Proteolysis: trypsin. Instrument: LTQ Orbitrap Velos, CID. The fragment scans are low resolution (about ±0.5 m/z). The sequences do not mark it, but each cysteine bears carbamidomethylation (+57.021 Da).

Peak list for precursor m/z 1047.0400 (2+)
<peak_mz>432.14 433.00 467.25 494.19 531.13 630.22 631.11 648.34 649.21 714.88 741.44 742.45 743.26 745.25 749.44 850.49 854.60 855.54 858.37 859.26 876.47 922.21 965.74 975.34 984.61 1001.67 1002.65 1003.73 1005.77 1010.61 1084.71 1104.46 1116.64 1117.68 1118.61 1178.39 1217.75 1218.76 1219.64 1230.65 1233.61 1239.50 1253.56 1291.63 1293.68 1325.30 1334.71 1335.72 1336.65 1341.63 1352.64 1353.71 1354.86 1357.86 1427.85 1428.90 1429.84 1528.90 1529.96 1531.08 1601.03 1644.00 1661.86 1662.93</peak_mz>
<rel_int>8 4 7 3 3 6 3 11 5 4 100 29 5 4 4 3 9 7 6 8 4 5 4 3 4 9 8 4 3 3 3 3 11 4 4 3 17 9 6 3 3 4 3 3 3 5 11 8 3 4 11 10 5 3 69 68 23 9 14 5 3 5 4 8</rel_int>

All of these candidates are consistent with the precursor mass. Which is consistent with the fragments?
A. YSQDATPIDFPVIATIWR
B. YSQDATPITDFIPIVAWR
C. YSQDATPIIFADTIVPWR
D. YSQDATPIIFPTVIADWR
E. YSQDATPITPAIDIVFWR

B
Count of matched b and y ions: 10 for A, 18 for B, 10 for C, 12 for D and 10 for E.

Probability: 0.99
Peak assignments:
- 432.14: y3+
- 494.19: b4+
- 648.34: b6-H2O+
- 741.44: y6+
- 742.45: y6+ iso1
- 854.60: y7+
- 858.37: b8-H2O+
- 876.47: b8+
- 922.21: y16++
- 965.74: y17++
- 984.61: y8-NH3+
- 1001.67: y8+
- 1116.64: y9+
- 1117.68: y9+ iso1
- 1217.75: y10+
- 1218.76: y10+ iso1
- 1239.50: b11+
- 1334.71: b12-H2O+
- 1335.72: b12-H2O+ iso1
- 1352.64: b12+
- 1353.71: b12+ iso1
- 1427.85: y12+
- 1428.90: y12+ iso1
- 1528.90: y13+
- 1644.00: b15-H2O+
- 1661.86: b15+